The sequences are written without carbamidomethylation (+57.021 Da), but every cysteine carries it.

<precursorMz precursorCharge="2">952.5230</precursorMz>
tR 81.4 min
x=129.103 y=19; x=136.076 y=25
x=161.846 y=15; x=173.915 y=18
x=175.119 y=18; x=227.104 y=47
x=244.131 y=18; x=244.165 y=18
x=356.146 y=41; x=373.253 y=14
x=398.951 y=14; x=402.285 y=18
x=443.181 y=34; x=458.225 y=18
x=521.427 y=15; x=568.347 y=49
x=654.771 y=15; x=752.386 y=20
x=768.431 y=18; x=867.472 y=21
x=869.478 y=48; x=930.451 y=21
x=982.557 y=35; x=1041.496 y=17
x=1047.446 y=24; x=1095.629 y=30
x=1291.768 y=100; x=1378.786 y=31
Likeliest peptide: VAPEESPVLLTEAPLNPK [99%]
Molecular formula: C86H142N20O28 | Monoisotopic mass: 1903.0302 Da | Precursor mass error: +0.6 ppm | Share of listed intensity explained: 65% | Bond coverage: 9 of 17 | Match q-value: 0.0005 | Precursor neutral mass: 1903.031 Da
Peak annotations: 129.103 (y1-H2O); 227.104 (int(PE)); 244.165 (y2); 356.146 (int(PEE)); 443.181 (int(PEES)); 568.347 (y5); 768.431 (y7); 867.472 (y16++); 869.478 (y8); 982.557 (y9); 1095.629 (y10); 1291.768 (y12); 1378.786 (y13)

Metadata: The enzyme used for digestion was trypsin. Mass spectrometer used: Q Exactive HF.